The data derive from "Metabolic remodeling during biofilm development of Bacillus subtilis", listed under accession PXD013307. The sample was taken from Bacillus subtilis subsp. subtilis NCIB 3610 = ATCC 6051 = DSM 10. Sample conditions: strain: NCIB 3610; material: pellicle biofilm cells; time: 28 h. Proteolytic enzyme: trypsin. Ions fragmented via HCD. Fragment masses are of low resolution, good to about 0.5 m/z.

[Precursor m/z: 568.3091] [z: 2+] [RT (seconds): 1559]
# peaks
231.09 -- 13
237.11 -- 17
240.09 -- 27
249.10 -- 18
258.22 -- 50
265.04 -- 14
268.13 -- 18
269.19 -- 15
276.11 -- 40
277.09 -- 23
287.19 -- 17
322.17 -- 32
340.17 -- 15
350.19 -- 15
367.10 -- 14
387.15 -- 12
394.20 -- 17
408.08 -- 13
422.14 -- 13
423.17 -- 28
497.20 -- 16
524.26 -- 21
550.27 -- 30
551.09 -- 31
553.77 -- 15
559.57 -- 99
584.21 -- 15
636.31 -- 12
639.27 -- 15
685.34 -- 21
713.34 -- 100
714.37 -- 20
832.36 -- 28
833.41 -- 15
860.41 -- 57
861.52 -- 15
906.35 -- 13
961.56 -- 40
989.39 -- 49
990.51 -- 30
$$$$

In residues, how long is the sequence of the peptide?
9 residues long.

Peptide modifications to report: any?
No, nothing to report.

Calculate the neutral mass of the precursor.
Subtract 1.00728 from the m/z and multiply the result by 2: 1134.604 Da.

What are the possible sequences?
QRVLSEFEK
ID confidence: secure

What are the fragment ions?
b4^2 249.10
b2-NH3 268.13
y2 276.11
b3-NH3 367.10
y3 423.17
b4 497.20
p-H2O^2 559.57
b5 584.21
y5 639.27
a6 685.34
b6 713.34
b6 M+1 714.37
b7 860.41
b7 M+1 861.52
b8 989.39
b8 M+1 990.51

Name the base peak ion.
That peak, m/z 713.34, is b6: the first 6 residues (QRVLSE), charge 1+.

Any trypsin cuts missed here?
The number of missed sites is 1: after R2.

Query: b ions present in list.
b4, b5, b6, b7 and b8.

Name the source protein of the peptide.
Aliphatic sulfonates import ATP-binding protein SsuB (ssuB, P97027), residues 235 to 243.